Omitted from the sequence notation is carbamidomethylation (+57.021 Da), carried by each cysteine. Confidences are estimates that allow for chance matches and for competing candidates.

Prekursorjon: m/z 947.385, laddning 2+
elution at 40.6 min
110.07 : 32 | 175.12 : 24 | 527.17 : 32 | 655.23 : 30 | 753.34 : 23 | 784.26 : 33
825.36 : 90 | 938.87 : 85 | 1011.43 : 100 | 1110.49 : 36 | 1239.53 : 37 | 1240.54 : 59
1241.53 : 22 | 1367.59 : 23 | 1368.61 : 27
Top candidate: NCDHQEVADNNCVYR (very likely)
Modified residues: only the fixed ones | Chemical formula: C74H112N26O29S2 | Calculated mass: 1892.7530 Da | Intensity explained: 80% | Bonds covered: 6 of 14 | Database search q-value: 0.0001 | Neutral mass: 1892.755 Da | Residues whose order the peaks leave open: N1-H4, A8-D9, N10-Y14
Peak annotations:
110.07 : 32 <immonium H> | 175.12 : 24 <y1> | 527.17 : 32 <b4> | 655.23 : 30 <b5> | 753.34 : 23 <unknown> | 784.26 : 33 <b6>
825.36 : 90 <y6> | 938.87 : 85 <prec-NH3(2+)> | 1011.43 : 100 <y8> | 1110.49 : 36 <y9> | 1239.53 : 37 <y10> | 1240.54 : 59 <unknown>
1241.53 : 22 <unknown> | 1367.59 : 23 <y11> | 1368.61 : 27 <unknown>

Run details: The protein sample was treated with trypsin for digestion. Spectra from Q Exactive.